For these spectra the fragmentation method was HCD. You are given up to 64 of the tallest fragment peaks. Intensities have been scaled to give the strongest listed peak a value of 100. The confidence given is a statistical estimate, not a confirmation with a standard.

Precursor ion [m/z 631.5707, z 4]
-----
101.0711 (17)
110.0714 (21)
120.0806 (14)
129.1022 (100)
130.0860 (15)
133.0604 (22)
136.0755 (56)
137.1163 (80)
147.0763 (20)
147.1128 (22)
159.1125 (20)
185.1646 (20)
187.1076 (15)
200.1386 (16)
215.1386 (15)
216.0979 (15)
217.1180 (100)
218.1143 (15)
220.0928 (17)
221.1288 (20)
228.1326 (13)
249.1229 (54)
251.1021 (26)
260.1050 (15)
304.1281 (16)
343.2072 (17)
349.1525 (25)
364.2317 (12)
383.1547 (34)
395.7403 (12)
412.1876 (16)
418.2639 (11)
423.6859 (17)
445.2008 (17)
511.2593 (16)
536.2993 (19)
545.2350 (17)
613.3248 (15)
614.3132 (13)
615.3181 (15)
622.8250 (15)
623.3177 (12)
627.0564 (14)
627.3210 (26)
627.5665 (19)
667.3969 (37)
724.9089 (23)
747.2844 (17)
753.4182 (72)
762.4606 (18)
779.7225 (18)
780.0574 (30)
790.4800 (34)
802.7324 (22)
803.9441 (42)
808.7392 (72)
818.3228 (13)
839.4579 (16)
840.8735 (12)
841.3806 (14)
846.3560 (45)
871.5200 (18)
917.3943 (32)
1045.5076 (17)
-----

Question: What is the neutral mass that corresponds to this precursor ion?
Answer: From (m/z − 1.00728) × 4 we get 2522.254 Da.

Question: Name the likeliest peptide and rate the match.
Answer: VSDREGSDATGDGTKEKPFKTGLK (prob. 99%)

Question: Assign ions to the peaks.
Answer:
120.0806,immonium F
129.1022,y1-H2O+
130.0860,y1-NH3+
147.1128,y1+
159.1125,y3++
187.1076,b2+
395.7403,y7++
418.2639,y4+
423.6859,b8++
536.2993,y15+++
627.3210,y18+++
667.3969,y12++
724.9089,y13++
753.4182,y14++
779.7225,y22+++
780.0574,y22+++ isotope
790.4800,y7+
803.9441,y15++
808.7392,y23+++
839.4579,y16++
846.3560,b8+
917.3943,b9+

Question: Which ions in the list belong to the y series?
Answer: y1, y3, y4, y7, y12, y13, y14, y15, y16, y18, y22 and y23.

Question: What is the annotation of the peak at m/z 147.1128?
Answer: The peak at m/z 147.1128 is the ion y1+, which here means the last residue (K), charge 1+.